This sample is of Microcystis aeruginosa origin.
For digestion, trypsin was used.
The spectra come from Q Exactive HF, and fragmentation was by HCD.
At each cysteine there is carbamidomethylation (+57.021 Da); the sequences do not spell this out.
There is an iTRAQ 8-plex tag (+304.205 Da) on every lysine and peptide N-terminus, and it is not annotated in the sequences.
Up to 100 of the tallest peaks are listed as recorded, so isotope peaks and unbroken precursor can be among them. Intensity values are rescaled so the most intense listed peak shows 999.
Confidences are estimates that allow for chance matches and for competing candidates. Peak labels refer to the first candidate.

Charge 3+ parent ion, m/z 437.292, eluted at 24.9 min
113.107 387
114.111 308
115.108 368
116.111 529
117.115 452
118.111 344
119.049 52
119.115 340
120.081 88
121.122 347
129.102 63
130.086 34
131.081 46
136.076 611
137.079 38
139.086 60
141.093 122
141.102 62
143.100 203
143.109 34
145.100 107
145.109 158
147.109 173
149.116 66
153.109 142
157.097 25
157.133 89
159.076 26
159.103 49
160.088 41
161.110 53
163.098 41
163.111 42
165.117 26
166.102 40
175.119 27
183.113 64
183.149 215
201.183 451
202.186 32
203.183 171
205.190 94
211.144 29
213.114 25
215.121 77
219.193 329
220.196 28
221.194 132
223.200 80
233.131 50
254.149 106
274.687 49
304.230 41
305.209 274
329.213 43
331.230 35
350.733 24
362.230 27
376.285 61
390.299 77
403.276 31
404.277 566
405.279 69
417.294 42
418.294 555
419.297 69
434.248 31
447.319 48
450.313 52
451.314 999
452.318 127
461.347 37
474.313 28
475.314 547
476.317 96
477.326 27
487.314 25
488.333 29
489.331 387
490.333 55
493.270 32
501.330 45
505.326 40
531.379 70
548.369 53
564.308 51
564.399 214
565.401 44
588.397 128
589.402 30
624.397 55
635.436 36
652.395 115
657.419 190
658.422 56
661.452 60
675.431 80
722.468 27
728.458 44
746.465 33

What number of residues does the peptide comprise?
7 residues in total.

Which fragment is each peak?
451.31 (y1) | 564.40 (y2) | 635.44 (y3) | 722.47 (y4) | 404.28 (b1) | 475.31 (b2) | 588.40 (b3) | 675.43 (b4) | 746.47 (b5) | 657.42 (b4-H2O) | 728.46 (b5-H2O) | 376.29 (a1) | 447.32 (a2) | 305.21 (cleaved tag) | 113.11 (reporter) | 114.11 (reporter) | 115.11 (reporter) | 116.11 (reporter) | 117.12 (reporter) | 118.11 (reporter) | 119.12 (reporter) | 121.12 (reporter) | 405.28 (b1 isotope) | 452.32 (y1 isotope) | 476.32 (b2 isotope) | 565.40 (y2 isotope) | 589.40 (b3 isotope) | 658.42 (b4-H2O isotope)

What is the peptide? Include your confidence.
VALSAIK (confidence 99%)